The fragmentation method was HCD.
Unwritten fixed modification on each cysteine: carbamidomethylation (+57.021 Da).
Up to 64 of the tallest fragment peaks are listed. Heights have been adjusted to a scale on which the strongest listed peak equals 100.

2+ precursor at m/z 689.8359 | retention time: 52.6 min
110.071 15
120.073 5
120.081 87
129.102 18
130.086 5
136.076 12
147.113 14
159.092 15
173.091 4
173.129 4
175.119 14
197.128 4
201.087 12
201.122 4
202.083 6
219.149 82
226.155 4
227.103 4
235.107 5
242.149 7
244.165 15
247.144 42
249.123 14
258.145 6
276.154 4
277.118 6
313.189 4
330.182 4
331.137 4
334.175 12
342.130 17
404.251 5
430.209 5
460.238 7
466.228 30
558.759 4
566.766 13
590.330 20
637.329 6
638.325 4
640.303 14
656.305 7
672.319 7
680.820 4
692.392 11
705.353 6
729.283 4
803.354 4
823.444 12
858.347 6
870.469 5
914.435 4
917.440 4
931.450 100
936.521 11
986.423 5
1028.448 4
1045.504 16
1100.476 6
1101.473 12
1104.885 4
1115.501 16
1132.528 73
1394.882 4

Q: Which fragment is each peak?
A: 931.45 y(7)+ | 120.08 F immonium | 219.15 a(2)+ | 1132.53 y(9)+ | 247.14 b(2)+ | 466.23 y(7)++ | 590.33 y(4)+ | 129.10 y(1)-H2O+ | 342.13 internal PED | 1045.50 y(8)+ | 1115.50 y(9)-NH3+ | 159.09 W immonium | 147.11 y(1)+ | 640.30 y(10)++ | 566.77 y(9)++ | 334.18 b(3)+ | 656.31 b(6)-H2O+ | 202.08 internal SN | 258.15 y(2)-H2O+ | 705.35 y(5)+ | 235.11 internal FS | 404.25 y(3)+ | 430.21 b(4)-H2O+ | 130.09 y(1)-NH3+ | 227.10 internal PE | 276.15 y(2)+ | 914.44 y(7)-NH3+

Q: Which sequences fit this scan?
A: VFSNPEDWKEK [near certain]

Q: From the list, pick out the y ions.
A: y1, y2, y3, y4, y5, y7, y8, y9 and y10.

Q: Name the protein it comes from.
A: Procollagen-lysine,2-oxoglutarate 5-dioxygenase 1 (PLOD1, Q02809), residues 523 to 533.

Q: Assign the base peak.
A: It is y(7)+ at m/z 931.450: the last 7 residues (PEDWKEK), charge 1+.

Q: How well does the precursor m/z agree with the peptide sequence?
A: A theoretical m/z of 689.8355 puts the error at +0.6 ppm.